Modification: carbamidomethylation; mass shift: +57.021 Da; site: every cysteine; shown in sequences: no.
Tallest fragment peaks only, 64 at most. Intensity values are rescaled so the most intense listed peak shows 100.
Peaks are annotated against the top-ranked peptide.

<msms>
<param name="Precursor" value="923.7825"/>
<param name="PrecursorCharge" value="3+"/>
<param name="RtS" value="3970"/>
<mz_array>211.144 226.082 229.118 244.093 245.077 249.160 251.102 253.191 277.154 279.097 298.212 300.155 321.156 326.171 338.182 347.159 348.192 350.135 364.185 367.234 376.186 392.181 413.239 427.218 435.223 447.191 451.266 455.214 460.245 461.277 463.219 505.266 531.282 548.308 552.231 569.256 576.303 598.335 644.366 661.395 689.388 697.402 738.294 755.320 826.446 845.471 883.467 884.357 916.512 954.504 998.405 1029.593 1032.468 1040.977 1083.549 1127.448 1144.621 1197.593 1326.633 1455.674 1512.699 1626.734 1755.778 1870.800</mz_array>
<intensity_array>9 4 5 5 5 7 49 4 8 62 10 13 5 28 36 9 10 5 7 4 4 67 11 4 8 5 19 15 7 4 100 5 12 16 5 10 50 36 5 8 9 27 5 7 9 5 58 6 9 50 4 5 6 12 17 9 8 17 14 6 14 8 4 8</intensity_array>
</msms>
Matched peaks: 338.182 -> y2, 451.266 -> y3, 598.335 -> y4, 697.402 -> y5, 826.446 -> y6, 883.467 -> y7, 954.504 -> y8, 1083.549 -> y9, 1197.593 -> y10, 1326.633 -> y11, 1455.674 -> y12, 1512.699 -> y13, 1626.734 -> y14, 1755.778 -> y15, 1870.800 -> y16, 1040.977 -> y18++, 279.097 -> b2, 392.181 -> b3, 463.219 -> b4, 576.303 -> b5, 689.388 -> b6, 321.156 -> y2-NH3, 1032.468 -> y18-NH3++, 251.102 -> a2, 364.185 -> a3, 435.223 -> a4, 548.308 -> a5, 661.395 -> a6, 211.144 -> int(LP), 226.082 -> int(EN-H2O), 229.118 -> int(LD), 244.093 -> int(EN), 245.077 -> int(DE), 249.160 -> int(YI-CO), 277.154 -> int(YI), 298.212 -> int(IAL), 326.171 -> int(PLD), 348.192 -> int(YIA), 376.186 -> int(EVF), 455.214 -> int(PLDE), 461.277 -> int(YIAL), 569.256 -> int(PLDEN)
Proposed peptide: DYIALLPLDENGEENEAGEVFIYR
Assignment confidence: very strong
Modified residues: none; Calculated mass: 2768.3181 Da; Precursor mass error: +2.7 ppm; Share of listed intensity explained: 85%; Bonds covered: 20 of 23; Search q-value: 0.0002; Neutral mass: 2768.326 Da

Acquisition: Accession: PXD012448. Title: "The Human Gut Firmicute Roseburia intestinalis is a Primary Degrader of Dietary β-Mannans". Source organism: Roseburia intestinalis L1-82. Sample conditions: strain: L1-82; genome: PRJNA30005; medium: YCFA with 0.5% acetylated galactoglucomannan; time: mid-exponential phase. The digestion used trypsin. MS instrument: Q Exactive | fragmentation: HCD.